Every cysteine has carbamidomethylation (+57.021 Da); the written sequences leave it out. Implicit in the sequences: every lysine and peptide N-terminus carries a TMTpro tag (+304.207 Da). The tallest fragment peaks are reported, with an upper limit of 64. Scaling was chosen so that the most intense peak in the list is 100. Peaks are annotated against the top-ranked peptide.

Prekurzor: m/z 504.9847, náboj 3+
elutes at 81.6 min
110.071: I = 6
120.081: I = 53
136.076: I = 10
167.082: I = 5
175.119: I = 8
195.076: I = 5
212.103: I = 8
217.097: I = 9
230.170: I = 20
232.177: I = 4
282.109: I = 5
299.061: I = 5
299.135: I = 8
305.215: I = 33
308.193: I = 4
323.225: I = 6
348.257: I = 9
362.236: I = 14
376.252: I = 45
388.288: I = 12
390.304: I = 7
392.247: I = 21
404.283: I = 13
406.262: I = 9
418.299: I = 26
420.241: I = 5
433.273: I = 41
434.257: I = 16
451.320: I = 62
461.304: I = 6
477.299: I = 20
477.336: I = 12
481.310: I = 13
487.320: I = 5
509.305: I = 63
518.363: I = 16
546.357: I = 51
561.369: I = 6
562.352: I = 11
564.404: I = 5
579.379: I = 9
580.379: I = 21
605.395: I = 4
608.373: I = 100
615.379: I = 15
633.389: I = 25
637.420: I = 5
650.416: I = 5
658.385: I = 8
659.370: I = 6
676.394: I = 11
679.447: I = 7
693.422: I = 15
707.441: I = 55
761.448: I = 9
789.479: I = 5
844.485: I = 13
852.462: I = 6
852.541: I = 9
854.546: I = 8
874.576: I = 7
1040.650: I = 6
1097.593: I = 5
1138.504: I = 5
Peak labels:
120.081	immonium F
305.215	tag ion
362.236	b1
451.320	y1
481.310	a2
509.305	b2
561.369	y2-H2O
562.352	y2-NH3
579.379	y2
580.379	a3
608.373	b3
676.394	y3-NH3
679.447	a4
693.422	y3
707.441	b4
789.479	y4-NH3
Ranked matches:
1. GFVVINQK - secure
Modified residues: only the fixed ones | Elemental formula: C58[13C]14H119N13[15N]4O17 | Monoisotopic mass: 1511.9321 Da | Error: +0.1 ppm | Intensity explained: 46% | Bond coverage: 7 of 7 | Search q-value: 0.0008 | Measured neutral mass: 1511.932 Da | Order not fixed by the main ion series: none

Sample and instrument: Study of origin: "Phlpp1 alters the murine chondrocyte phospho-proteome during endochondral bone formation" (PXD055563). The biological material was derived from Mus musculus. Recorded for this sample: material: chondrocytes; extract: total protein (unenriched); fraction: 07. Protein cleavage by trypsin. Spectra from Orbitrap Fusion Lumos.